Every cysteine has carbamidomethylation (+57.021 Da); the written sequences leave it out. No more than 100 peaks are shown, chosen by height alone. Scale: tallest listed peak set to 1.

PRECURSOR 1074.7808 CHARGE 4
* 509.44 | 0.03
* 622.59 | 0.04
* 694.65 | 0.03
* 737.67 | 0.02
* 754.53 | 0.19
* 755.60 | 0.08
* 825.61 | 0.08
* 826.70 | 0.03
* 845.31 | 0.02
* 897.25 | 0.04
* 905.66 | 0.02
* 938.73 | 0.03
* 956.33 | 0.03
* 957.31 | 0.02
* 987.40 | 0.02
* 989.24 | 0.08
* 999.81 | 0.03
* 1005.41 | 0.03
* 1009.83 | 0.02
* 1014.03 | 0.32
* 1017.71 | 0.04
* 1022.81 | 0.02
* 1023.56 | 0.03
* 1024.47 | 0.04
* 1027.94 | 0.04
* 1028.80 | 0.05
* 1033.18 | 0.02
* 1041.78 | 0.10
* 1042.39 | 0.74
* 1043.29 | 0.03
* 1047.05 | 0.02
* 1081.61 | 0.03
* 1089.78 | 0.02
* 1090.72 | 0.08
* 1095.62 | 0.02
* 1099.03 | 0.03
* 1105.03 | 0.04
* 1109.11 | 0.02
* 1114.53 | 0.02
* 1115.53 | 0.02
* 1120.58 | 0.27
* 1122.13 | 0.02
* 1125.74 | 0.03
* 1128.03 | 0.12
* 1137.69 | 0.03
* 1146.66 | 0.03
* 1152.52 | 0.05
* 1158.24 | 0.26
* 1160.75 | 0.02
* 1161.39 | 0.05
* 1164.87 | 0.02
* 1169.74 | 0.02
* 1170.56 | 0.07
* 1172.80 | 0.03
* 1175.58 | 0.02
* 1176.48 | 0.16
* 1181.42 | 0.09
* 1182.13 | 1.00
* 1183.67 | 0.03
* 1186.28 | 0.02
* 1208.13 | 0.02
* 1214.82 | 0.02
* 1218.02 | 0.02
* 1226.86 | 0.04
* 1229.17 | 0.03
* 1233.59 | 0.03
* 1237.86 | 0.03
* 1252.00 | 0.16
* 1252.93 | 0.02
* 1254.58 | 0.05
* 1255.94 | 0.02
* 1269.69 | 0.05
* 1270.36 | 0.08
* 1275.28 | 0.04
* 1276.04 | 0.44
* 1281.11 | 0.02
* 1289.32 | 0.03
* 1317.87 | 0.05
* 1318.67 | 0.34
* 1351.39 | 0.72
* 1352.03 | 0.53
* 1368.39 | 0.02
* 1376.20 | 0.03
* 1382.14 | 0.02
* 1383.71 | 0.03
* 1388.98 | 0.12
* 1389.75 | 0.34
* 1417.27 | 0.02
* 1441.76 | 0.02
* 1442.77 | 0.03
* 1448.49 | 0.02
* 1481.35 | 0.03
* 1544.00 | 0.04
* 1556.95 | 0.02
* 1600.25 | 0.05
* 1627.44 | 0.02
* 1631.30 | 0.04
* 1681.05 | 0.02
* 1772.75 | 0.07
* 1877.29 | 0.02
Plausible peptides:
- DAPM[Oxidation]YVVGVNEEKFNPSEKVISNASCTTNCLAPLAKVIN, 90%
PTMs: oxidation on M4
Mass error: +0.7 ppm
Explained intensity: 35%
Cleavages seen: 9 of 38
Protein match: Glyceraldehyde-3-phosphate dehydrogenase 1 (tdh1, P78958)
Protein positions: 127-165
Organism: Schizosaccharomyces pombe
Explained peaks: 754.53 [y7] | 755.60 [y7+i] | 825.61 [y8] | 826.70 [y8+i] | 938.73 [y9] | 1081.61 [y10-NH3] | 1120.58 [b30³⁺] | 1125.74 [b20²⁺] | 1137.69 [y21²⁺] | 1158.24 [b31³⁺] | 1182.13 [b21²⁺] | 1252.00 [b34³⁺] | 1351.39 [y25²⁺] | 1388.98 [b38³⁺ or y38-NH3³⁺] | 1441.76 [b26²⁺]

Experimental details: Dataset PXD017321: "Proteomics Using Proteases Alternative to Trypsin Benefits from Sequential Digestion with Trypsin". This sample is of Schizosaccharomyces pombe OY26 origin. Sample details: strain: oy26; material: whole cell lysate; extract: in-gel digest with AspN. enzyme=Asp-N. Spectra from LTQ Orbitrap Elite, fragmentation method CID. Low-resolution MS/MS; allow 0.5 m/z on fragment masses.